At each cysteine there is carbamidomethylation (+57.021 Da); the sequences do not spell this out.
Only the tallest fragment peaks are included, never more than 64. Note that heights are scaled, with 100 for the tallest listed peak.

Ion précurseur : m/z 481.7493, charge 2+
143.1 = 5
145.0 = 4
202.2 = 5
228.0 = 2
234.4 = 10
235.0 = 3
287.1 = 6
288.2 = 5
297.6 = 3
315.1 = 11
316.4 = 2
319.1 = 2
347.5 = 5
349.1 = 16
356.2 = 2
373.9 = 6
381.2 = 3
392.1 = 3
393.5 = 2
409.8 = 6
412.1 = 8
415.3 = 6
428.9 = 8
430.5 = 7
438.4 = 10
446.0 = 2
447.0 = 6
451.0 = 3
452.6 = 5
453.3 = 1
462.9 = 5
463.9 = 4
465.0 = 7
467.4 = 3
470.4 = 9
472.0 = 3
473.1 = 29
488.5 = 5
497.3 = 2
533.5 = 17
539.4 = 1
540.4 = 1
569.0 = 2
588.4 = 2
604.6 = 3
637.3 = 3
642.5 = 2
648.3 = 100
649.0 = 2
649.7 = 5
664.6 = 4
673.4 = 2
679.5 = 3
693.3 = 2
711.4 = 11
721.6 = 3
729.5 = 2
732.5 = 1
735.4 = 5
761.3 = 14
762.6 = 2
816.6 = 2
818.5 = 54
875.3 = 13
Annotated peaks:
| m/z | ion |
|---|---|
| 145.0 | b2 |
| 202.2 | b3 |
| 234.4 | y2 |
| 315.1 | b4 |
| 438.4 | y8²⁺ |
| 473.1 | prec-H2O²⁺ |
| 533.5 | y4 |
| 648.3 | y5 |
| 711.4 | b7-H2O |
| 761.3 | y6 |
| 816.6 | b8 |
| 818.5 | y7 |
| 875.3 | y8 |
Peptide call: SGGIDWLSK [99%]
Elemental formula: C43H67N11O14
Protein: coproporphyrinogen oxidase (M408DRAFT_24274, A0A0C2XFQ6)
Measured neutral mass: 961.484 Da

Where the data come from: Sample source (organism): Serendipita vermifera MAFF 305830. Recorded for this sample: method: 2D LC-MS/MS, LTQ Orbitrap. The enzyme used for digestion was trypsin. MS2 resolution: low (0.5 m/z tolerance).